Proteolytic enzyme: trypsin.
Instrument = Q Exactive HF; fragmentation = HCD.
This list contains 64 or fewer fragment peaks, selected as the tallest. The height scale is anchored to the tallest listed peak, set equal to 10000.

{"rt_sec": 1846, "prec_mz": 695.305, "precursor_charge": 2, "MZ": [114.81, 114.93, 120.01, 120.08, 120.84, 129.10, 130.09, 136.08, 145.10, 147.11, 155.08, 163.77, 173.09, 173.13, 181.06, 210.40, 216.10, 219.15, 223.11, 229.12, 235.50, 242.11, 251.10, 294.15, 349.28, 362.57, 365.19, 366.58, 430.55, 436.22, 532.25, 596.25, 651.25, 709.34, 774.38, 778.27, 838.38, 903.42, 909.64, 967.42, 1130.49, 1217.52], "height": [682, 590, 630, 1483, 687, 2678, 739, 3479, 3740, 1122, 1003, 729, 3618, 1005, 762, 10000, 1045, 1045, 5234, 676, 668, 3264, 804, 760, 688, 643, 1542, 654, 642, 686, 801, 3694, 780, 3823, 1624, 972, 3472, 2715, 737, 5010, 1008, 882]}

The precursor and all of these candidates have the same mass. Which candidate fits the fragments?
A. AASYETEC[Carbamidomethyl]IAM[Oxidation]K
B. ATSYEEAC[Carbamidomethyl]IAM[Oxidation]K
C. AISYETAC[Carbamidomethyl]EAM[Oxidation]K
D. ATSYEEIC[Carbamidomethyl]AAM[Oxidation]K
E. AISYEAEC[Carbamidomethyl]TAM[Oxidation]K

D, namely ATSYEEIC[Carbamidomethyl]AAM[Oxidation]K.

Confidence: 0.99
Identified fragments: y1 (147.11), y2 (294.15), y3 (365.19), y4 (436.22), y5 (596.25), y6 (709.34), y7 (838.38), y8 (967.42), y9 (1130.49), y10 (1217.52), b2 (173.09), y1-18 (129.10), y1-17 (130.09), y5-64 (532.25), y7-64 (774.38), y8-64 (903.42), b2-18 (155.08), b3-18 (242.11), a2 (145.10), int(SY-28) (223.11), int(SY) (251.10), imm Y (136.08)